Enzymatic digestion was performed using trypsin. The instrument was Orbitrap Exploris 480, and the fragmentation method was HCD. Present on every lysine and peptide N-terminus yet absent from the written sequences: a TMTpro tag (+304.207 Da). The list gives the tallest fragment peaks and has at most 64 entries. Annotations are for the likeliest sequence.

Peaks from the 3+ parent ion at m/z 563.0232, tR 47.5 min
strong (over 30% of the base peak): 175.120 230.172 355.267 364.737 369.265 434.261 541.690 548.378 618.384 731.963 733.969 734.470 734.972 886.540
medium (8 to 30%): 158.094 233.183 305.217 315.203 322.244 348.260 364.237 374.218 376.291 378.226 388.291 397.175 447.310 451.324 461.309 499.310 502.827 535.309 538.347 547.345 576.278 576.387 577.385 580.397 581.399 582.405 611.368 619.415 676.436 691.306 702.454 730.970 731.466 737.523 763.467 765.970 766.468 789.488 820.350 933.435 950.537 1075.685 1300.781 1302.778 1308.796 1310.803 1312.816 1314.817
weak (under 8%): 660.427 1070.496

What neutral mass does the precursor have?
Evaluating 3 × (m/z − 1.00728) gives 1686.048 Da.

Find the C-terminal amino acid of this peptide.
Lysine, i.e. K.

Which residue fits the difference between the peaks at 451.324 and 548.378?
The gap amounts to 97.054; the matching residue is proline (P) at residue mass 97.053.

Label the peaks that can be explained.
* 548.378 = y2
* 886.540 = y6-64
* 541.690 = precursor-64^3
* 369.265 = b1^2
* 305.217 = whole tag
* 950.537 = y6
* 737.523 = b1
* 451.324 = y1
* 619.415 = y3
* 1075.685 = b5-64
* 461.309 = b3^2
* 702.454 = y4-64
* 789.488 = y5-64

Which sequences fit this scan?
KPSM(ox)APK [near certain, 99%]

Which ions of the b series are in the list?
b1 and b3.

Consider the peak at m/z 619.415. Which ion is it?
The signal at m/z 619.415 is annotated y3: the last 3 residues (APK), charge 1+.